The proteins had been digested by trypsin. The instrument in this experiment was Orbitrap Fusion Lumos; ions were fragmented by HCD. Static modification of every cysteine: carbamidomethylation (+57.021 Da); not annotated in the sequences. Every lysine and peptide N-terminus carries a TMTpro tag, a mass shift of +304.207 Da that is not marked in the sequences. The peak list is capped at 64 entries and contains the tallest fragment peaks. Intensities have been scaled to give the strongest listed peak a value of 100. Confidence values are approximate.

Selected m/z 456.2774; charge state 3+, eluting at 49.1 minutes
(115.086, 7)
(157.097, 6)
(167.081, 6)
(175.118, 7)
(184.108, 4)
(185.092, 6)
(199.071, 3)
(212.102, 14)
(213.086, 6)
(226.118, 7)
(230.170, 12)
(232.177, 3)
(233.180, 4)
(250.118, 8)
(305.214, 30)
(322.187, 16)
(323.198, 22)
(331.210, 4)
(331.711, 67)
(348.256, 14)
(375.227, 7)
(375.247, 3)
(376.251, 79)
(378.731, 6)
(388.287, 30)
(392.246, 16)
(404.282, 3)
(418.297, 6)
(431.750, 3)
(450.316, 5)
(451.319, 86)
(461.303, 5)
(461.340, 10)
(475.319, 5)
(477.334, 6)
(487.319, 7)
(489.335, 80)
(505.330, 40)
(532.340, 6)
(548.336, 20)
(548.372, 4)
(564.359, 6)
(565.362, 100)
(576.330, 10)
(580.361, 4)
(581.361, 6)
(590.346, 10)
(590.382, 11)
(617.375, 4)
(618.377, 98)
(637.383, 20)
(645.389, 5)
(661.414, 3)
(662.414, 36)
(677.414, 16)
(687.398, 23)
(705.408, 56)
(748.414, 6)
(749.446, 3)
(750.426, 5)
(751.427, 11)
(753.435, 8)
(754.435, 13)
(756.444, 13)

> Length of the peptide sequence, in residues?
Its length is 7 residues.

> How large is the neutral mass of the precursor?
It is 1365.810 Da, since (m/z − 1.00728) × 3 gives that value.

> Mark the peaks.
internal SP-CO at 157.097 | internal SP-H2O at 167.081 | internal PN-CO at 184.108 | internal SP at 185.092 | internal PN at 212.102 | cleaved tag at 305.214 | y3-NH3(2+) at 323.198 | y3(2+) at 331.711 | a1 at 348.256 | y4(2+) at 375.227 | b1 at 376.251 | y1 at 451.319 | a2 at 461.340 | b2 at 489.335 | y2-NH3 at 548.336 | y2 at 565.362 | a3 at 590.382 | b3 at 618.377 | y3-NH3 at 645.389 | y3 at 662.414 | a4 at 677.414 | b4-H2O at 687.398 | b4 at 705.408 | y4 at 749.446

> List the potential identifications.
AIESPNK (firm, 98%)

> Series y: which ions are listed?
y1, y2, y3 and y4.

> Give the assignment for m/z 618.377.
m/z 618.377 is b3: the first 3 residues (AIE), charge 1+.

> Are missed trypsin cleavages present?
Missed cleavages: none.

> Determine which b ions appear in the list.
b1, b2, b3 and b4.